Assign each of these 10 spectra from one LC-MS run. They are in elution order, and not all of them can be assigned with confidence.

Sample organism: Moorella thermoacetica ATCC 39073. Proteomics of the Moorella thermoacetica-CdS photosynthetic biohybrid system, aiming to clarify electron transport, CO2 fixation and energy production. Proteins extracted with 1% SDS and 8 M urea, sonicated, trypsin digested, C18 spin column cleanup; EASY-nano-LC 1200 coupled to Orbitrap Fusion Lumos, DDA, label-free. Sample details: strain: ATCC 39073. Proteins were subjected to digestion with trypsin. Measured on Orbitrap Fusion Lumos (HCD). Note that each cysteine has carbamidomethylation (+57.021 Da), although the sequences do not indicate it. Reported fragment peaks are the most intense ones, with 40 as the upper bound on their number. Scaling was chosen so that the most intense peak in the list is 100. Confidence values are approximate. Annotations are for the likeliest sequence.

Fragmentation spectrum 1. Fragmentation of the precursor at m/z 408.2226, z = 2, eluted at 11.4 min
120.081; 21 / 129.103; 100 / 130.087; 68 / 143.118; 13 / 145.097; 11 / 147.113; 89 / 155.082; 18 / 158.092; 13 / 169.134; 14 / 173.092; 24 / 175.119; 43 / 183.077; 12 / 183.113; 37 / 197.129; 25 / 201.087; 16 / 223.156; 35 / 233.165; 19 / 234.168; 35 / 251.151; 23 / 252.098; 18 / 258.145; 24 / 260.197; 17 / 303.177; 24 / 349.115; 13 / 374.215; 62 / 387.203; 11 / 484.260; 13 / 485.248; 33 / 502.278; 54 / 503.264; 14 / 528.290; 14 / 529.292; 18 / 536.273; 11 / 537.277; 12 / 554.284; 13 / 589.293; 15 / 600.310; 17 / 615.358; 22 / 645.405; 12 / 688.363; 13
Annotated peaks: {"158.09": "y1-NH3", "173.09": "a2", "175.12": "y1", "183.08": "b2-H2O", "201.09": "b2", "303.18": "y3", "374.22": "y4", "615.36": "y7"}
Potential peptides:
1. EAAVAAAGR (50%)

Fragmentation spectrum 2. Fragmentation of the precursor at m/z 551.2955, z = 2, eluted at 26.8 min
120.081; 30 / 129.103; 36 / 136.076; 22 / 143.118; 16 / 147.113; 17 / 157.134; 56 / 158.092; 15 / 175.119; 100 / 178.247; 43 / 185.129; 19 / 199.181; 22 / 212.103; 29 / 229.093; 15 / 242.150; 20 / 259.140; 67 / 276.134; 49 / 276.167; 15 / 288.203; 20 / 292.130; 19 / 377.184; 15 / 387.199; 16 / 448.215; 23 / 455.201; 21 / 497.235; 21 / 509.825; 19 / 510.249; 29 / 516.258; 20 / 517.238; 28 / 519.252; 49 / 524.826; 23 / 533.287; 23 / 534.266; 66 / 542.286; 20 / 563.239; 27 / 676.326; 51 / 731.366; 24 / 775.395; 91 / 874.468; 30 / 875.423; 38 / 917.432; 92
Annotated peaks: none made
Potential peptides: no peptide assigned
Some peaks fit a peptide that may have been co-isolated: GTAVVLDGESR [z=2] - y1 175.12, y4 448.22, y5 563.24, y6 676.33, y7 775.40, y8 874.47

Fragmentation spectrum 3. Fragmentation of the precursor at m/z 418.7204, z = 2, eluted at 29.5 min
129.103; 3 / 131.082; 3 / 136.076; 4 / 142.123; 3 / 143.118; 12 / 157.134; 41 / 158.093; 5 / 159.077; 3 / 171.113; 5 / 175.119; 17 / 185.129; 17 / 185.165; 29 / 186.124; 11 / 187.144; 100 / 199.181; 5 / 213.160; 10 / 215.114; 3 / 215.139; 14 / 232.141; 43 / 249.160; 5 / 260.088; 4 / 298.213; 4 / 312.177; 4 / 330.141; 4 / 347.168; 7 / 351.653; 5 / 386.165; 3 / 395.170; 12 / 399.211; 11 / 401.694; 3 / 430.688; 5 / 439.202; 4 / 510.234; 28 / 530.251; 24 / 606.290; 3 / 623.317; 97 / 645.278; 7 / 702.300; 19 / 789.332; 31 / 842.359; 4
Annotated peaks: none made
Potential peptides: unknown
Some peaks fit a peptide that may have been co-isolated: ALLVASGDMSHR [z=3] - y1 175.12, b2 185.13, b3 298.21, y2 312.18, y3 399.21, y4 530.25, y5 645.28, y6 702.30, y7 789.33

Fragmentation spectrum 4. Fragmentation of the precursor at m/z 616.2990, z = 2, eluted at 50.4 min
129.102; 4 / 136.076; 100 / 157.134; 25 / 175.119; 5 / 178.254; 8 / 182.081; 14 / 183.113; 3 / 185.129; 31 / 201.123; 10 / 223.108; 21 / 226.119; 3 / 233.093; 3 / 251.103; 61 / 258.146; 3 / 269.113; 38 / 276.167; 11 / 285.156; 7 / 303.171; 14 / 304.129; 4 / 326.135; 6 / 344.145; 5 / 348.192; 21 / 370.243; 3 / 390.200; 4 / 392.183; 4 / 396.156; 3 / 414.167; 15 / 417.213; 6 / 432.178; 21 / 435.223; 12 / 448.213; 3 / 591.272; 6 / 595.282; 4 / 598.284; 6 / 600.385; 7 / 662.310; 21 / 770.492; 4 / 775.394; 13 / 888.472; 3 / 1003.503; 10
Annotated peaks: none made
Potential peptides: not identified

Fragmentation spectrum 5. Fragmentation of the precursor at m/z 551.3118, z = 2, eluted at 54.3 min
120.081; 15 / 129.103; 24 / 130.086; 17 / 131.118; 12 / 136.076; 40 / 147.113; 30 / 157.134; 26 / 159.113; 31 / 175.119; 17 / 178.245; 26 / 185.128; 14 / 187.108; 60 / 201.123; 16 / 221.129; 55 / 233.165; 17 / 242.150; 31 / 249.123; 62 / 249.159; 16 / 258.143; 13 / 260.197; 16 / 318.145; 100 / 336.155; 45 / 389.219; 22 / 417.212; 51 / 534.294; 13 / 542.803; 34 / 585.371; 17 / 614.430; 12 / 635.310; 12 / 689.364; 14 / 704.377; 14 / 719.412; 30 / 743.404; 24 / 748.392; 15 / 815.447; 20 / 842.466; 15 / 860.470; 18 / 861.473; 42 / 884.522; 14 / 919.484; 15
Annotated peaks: none made
Potential peptides: unidentified

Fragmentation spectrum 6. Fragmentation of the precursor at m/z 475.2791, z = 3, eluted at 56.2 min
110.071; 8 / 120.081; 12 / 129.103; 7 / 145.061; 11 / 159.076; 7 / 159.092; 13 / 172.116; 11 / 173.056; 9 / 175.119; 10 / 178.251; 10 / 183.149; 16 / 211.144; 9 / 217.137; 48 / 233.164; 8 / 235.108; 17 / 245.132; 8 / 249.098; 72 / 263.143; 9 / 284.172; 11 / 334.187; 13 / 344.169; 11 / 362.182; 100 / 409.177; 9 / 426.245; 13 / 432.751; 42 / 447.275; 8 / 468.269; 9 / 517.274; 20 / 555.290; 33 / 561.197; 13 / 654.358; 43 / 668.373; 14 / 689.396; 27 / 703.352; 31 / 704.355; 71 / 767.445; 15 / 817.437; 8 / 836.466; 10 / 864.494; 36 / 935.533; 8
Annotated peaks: none made
Potential peptides: unidentified

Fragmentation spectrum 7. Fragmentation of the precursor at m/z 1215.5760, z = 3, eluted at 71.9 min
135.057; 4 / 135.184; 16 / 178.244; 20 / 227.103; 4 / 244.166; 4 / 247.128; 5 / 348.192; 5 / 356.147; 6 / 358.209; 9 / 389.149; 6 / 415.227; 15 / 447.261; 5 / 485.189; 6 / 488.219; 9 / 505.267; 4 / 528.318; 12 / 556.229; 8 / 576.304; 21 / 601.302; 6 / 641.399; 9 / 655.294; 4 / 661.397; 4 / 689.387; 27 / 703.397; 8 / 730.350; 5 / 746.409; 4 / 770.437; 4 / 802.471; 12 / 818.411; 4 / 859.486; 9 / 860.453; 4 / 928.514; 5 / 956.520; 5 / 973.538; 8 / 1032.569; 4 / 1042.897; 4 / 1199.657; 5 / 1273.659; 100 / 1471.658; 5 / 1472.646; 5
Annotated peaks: none made
Potential peptides: no confident match

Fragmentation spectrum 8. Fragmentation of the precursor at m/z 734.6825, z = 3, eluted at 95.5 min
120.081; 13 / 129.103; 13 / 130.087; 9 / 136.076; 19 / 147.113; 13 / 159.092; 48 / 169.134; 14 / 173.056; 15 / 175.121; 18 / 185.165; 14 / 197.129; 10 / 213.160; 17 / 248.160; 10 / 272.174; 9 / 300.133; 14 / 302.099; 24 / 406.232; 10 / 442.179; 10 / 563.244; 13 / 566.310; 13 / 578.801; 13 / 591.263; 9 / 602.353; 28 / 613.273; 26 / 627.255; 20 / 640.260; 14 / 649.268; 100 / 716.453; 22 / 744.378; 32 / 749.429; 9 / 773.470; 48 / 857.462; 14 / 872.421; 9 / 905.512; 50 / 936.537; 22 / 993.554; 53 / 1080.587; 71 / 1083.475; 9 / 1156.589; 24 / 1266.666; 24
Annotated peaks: none made
Potential peptides: no peptide assigned

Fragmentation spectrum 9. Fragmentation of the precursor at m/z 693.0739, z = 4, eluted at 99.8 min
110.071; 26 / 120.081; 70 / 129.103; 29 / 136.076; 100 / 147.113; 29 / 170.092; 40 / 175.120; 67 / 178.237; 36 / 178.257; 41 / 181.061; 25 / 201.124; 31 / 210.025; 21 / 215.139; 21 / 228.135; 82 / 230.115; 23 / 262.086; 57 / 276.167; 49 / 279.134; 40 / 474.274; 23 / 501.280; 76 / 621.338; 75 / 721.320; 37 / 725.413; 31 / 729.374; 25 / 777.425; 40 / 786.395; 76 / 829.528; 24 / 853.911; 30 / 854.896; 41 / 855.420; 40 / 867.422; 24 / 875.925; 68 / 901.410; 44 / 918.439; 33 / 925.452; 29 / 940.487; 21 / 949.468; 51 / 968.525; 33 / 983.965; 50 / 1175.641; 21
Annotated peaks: none made
Potential peptides: no reliable match

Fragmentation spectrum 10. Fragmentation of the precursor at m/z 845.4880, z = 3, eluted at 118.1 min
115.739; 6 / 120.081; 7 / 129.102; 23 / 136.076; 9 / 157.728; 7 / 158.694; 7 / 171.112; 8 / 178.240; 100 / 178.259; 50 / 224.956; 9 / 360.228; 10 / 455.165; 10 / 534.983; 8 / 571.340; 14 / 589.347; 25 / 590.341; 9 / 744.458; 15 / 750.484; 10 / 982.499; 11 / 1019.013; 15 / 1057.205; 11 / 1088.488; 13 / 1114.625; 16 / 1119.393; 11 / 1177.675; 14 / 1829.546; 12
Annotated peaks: none made
Potential peptides: unknown